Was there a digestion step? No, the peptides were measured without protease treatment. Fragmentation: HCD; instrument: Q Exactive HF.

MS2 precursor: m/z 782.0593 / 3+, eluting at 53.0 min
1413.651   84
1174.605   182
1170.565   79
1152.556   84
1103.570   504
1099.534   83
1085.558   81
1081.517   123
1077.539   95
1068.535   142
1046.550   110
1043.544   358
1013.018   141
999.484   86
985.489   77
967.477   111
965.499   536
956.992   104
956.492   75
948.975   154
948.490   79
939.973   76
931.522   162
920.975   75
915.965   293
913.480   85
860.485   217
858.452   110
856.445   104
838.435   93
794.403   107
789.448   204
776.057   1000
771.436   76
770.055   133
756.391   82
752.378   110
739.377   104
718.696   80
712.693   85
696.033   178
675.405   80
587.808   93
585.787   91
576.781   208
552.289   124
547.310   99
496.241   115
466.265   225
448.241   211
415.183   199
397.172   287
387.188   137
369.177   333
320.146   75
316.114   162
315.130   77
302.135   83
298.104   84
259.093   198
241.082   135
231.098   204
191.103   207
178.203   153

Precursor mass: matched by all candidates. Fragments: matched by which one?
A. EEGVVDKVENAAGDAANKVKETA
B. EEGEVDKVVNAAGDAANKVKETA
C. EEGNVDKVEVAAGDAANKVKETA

The answer is EEGVVDKVENAAGDAANKVKETA, option A. Matched b and y ions by option: 31 for A, 25 for B and 24 for C.

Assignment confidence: near certain
Fragment ions: p-H2O^3 776.057 | y19^2 965.499 | y11 1103.570 | y21^2 1043.544 | y18^2 915.965 | b4-H2O 397.172 | y9^2 466.265 | y8 860.485 | y4 448.241 | b11-H2O^2 576.781 | y2 191.103 | y7 789.448 | a2 231.098 | b4 415.183 | b2 259.093 | y12 1174.605 | y21^3 696.033 | y9 931.522 | b3 316.114 | b19^2 948.975 | b21-H2O^2 1068.535 | b20^2 1013.018 | a4 387.188 | b2-H2O 241.082 | y11^2 552.289 | b10-H2O 1081.517 | b5-H2O 496.241 | b9-H2O 967.477 | y17^2 858.452 | y10 1046.550 | y16^2 794.403 | b8 856.445 | y19-NH3^2 956.992 | y5 547.310 | b21^2 1077.539 | y12^2 587.808 | b8-H2O 838.435 | b11^2 585.787 | b14 1413.651 | b11-H2O 1152.556 | b3-H2O 298.104 | b10 1099.534 | y3-H2O 302.135 | y11-H2O 1085.558 | y6 675.405 | b11 1170.565 | int(ENA) 315.130 | b9 985.489 | b19-H2O^2 939.973 | y7-H2O 771.436 | y3 320.146 | y19-H2O^2 956.492